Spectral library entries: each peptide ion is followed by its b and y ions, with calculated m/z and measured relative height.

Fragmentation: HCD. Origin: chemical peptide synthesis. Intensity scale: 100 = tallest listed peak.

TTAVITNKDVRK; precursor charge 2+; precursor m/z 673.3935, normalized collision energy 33
203.103 24 b(2)
274.140 39 b(3)
373.208 31 b(4)
402.282 71 y(3)
430.751 13 y(7)²⁺
487.293 18 y(8)²⁺
536.827 14 y(9)²⁺
572.346 22 y(10)²⁺
622.870 10 y(11)²⁺
645.404 14 y(5)
759.447 35 y(6)
860.495 100 y(7)
944.505 13 b(9)
973.579 76 y(8)
1072.647 18 y(9)
1143.684 25 y(10)

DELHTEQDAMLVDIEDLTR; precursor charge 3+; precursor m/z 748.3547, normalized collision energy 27
175.119 7 y(1)
245.077 2 b(2)
276.167 8 y(2)
389.251 8 y(3)
480.753 4 y(8)²⁺
484.701 12 b(8)²⁺
504.278 15 y(4)
520.220 33 b(9)²⁺
585.740 18 b(10)²⁺
602.816 3 y(10)²⁺
633.320 35 y(5)
642.282 15 b(11)²⁺
691.816 4 b(12)²⁺
725.310 4 b(6)
746.404 28 y(6)
805.872 3 b(14)²⁺
853.369 4 b(7)
861.431 100 y(7)
960.500 65 y(8)
968.396 12 b(8)
1039.433 55 b(9)
1073.584 18 y(9)
1170.473 66 b(10)
1204.624 6 y(10)
1283.557 20 b(11)
1497.653 2 b(13)

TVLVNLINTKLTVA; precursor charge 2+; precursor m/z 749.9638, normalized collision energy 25
189.123 49 y(2)
201.123 100 b(2)
290.171 9 y(3)
314.207 93 b(3)
413.276 41 b(4)
527.319 9 b(5)
531.350 14 y(5)
543.830 4 y(10)²⁺
548.840 15 b(10)²⁺
593.364 5 y(11)²⁺
605.382 15 b(11)²⁺
632.398 15 y(6)
640.403 44 b(6)
649.906 8 y(12)²⁺
655.906 33 b(12)²⁺
746.441 45 y(7)
753.487 13 b(7)
859.525 64 y(8)
968.578 8 b(9)
972.609 19 y(9)
1086.652 68 y(10)
1096.672 16 b(10)
1185.720 29 y(11)
1209.757 21 b(11)
1298.804 21 y(12)
1310.804 32 b(12)

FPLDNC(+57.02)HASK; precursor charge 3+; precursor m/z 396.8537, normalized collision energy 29
147.113 90 y(1)
234.145 34 y(2)
245.128 25 b(2)
305.182 29 y(3)
358.661 29 y(6)²⁺
416.174 52 y(7)²⁺
442.241 34 y(4)
472.716 79 y(8)²⁺
521.243 61 y(9)²⁺
602.271 19 y(5)
716.314 42 y(6)
831.341 100 y(7)
944.425 47 y(8)

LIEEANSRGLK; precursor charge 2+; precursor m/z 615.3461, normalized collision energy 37
147.113 8 y(1)
227.175 28 b(2)
317.218 3 y(3)
356.218 5 b(3)
373.219 4 y(7)²⁺
437.741 4 y(8)²⁺
473.319 3 y(4)
485.261 2 b(4)
502.262 11 y(9)²⁺
558.804 9 y(10)²⁺
560.352 9 y(5)
674.394 17 y(6)
745.432 41 y(7)
874.474 43 y(8)
913.474 1 b(8)
970.495 3 b(9)
1003.517 100 y(9)
1083.579 2 b(10)
1116.601 9 y(10)

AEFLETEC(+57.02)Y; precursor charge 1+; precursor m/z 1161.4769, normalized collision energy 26
182.081 3 y(1)
201.087 19 b(2)
342.112 100 y(2)
348.155 95 b(3)
461.239 57 b(4)
471.154 14 y(3)
572.202 41 y(4)
590.282 74 b(5)
691.330 59 b(6)
701.245 27 y(5)
814.329 19 y(6)
820.372 49 b(7)
961.397 16 y(7)
980.403 25 b(8)

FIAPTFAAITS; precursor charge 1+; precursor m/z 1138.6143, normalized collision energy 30
207.098 7 y(2)
261.160 35 b(2)
332.197 51 b(3)
429.250 12 b(4)
530.297 22 b(5)
609.324 7 y(6)
677.366 40 b(6)
748.403 100 b(7)
807.425 29 y(8)
819.440 86 b(8)
878.462 10 y(9)
932.524 18 b(9)

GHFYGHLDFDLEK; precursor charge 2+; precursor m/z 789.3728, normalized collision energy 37
147.113 13 y(1)
195.088 100 b(2)
276.155 9 y(2)
342.156 37 b(3)
350.154 2 b(6)²⁺
389.239 8 y(3)
406.696 1 b(7)²⁺
464.209 6 b(8)²⁺
504.266 4 y(4)
505.219 9 b(4)
562.241 4 b(5)
595.257 10 b(10)²⁺
651.335 7 y(5)
699.300 6 b(6)
766.362 8 y(6)
812.384 3 b(7)
879.446 5 y(7)
927.411 6 b(8)
1016.505 4 y(8)
1073.526 6 y(9)
1189.506 7 b(10)
1236.589 6 y(10)
1383.658 4 y(11)

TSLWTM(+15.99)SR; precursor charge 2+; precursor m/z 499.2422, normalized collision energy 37
175.119 33 y(1)
189.087 54 b(2)
262.151 19 y(2)
409.186 15 y(3)
488.250 6 b(4)
510.234 100 y(4)
696.313 94 y(5)
809.397 25 y(6)
896.429 4 y(7)

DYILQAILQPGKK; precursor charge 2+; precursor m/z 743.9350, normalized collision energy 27
147.113 7 y(1)
275.208 2 y(2)
279.098 78 b(2)
332.229 2 y(3)
392.182 100 b(3)
429.282 87 y(4)
491.806 9 y(9)²⁺
505.266 27 b(4)
548.348 37 y(10)²⁺
557.341 20 y(5)
604.890 28 y(11)²⁺
633.324 9 b(5)
670.425 38 y(6)
686.422 9 y(12)²⁺
704.361 37 b(6)
783.509 42 y(7)
817.445 23 b(7)
854.546 77 y(8)
930.529 13 b(8)
982.604 65 y(9)
1058.588 5 b(9)
1095.688 49 y(10)
1208.772 6 y(11)